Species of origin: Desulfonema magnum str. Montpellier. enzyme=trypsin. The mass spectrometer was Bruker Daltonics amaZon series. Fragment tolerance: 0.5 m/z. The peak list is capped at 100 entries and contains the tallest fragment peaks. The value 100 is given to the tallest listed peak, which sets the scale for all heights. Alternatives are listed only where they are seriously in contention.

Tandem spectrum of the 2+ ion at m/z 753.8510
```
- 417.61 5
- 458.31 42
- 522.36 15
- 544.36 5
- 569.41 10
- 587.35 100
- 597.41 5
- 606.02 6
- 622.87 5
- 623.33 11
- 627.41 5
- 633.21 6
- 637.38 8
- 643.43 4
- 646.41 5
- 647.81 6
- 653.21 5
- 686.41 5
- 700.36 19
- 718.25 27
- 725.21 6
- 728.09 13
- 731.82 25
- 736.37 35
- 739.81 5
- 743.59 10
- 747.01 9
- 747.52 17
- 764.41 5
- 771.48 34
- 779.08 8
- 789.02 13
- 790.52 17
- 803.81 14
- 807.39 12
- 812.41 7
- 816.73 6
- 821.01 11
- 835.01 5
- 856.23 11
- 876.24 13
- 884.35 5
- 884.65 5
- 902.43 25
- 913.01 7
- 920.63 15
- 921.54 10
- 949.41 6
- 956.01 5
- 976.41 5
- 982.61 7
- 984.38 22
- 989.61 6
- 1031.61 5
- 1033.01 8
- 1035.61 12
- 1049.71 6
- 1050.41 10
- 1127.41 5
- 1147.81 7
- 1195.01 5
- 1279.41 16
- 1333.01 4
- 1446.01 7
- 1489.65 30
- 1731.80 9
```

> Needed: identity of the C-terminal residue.
R, arginine.

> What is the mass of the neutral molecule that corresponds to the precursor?
1505.687 Da, i.e. (m/z − 1.00728) × 2.

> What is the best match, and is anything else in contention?
FSDGDTIAIEPWR
Probability: 99%

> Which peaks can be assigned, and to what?
458.31 (y3), 587.35 (y4), 700.36 (y5), 771.48 (y6), 884.65 (y7), 522.36 (b5), 623.33 (b6), 736.37 (b7), 807.39 (b8), 920.63 (b9), 1049.71 (b10), 569.41 (y4-H2O), 902.43 (b9-H2O), 1031.61 (b10-H2O), 921.54 (b9 M+1)

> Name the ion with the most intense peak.
The peak at m/z 587.35 comes from y4, that is, the last 4 residues (EPWR), charge 1+.

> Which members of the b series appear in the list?
b5, b6, b7, b8, b9 and b10.